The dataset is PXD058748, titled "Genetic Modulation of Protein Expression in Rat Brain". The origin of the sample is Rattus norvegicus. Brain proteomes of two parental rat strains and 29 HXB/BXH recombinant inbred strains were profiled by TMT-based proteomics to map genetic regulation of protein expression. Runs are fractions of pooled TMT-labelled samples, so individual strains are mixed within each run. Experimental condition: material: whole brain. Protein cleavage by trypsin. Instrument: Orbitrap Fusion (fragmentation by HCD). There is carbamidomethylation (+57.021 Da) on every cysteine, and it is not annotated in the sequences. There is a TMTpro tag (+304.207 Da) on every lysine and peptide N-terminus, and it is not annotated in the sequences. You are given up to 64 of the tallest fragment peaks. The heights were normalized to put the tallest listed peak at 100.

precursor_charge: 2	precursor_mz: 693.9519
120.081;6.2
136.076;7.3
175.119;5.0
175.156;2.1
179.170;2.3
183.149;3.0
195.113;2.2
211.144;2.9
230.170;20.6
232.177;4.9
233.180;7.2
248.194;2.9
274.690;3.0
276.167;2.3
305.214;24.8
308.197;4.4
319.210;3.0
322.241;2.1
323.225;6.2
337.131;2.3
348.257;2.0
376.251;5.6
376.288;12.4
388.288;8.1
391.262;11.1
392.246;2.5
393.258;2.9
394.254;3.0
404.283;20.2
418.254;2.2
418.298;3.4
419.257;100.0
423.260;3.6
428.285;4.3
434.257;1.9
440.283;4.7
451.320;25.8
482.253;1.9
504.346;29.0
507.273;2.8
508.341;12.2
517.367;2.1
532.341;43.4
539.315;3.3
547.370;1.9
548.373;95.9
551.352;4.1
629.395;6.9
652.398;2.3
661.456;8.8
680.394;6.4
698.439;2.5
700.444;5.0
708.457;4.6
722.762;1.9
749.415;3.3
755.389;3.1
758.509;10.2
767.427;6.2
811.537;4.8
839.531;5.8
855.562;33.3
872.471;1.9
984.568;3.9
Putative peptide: NLPPLPK [0.99]
Modified residues: only the fixed ones; Chemical formula: C53[13C]14H113N11[15N]4O15; Calculated monoisotopic mass: 1385.8892 Da; Backbone bonds with an ion: 6 of 6; Taxon: Rattus norvegicus; Order not fixed by the main ion series: none
Explained peaks: LP-CO internal (183.15), PP internal (195.11), LP internal (211.14), tag ion (305.21), LPP internal (308.20), a1 (391.26), b1 (419.26), y5++ (428.29), y1 (451.32), a2 (504.35), b2 (532.34), y2 (548.37), b3 (629.40), y3 (661.46), y4 (758.51), a5 (811.54), b5 (839.53), y5 (855.56)